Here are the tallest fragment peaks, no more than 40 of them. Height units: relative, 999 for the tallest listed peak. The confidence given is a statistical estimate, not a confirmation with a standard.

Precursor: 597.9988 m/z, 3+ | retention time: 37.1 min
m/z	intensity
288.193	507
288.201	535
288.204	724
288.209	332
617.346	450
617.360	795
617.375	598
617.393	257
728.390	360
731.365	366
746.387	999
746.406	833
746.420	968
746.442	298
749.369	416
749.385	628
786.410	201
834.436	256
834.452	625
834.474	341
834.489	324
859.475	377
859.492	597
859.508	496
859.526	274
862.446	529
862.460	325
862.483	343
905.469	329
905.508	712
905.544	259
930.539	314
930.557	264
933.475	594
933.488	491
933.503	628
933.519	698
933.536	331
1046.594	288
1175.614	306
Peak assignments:
ion	m/z
y2+	288.204
y5+	617.360
y6-H2O+	728.390
b7-H2O+	731.365
y6+	746.406
b7+	749.369
a8+	834.474
y7+	859.492
b8+	862.460
a9+	905.508
y8+	930.539
b9+	933.488
b10+	1046.594
b11+	1175.614
Likeliest peptide: FPRFGGSLALETLDLR
Probability: 90%
Lower-ranked matches: none
Modified residues: none | Mass error: +3.7 ppm | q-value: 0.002 | Taxon: Homo sapiens

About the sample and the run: The material is from Homo sapiens. Experimental condition: run type: fraction series; strain: IHW09043; material: HLA-homozygous B lymphoblastoid cells; medium: RPMI with 15% fetal bovine serum and sodium pyruvate; extract: HLA-DQ-bound peptides (SPVL3 antibody affinity eluate); fraction: RP-HPLC fraction 25. A protease was not used on the sample before the peptides were measured. What were the spectra measured on? TripleTOF 5600.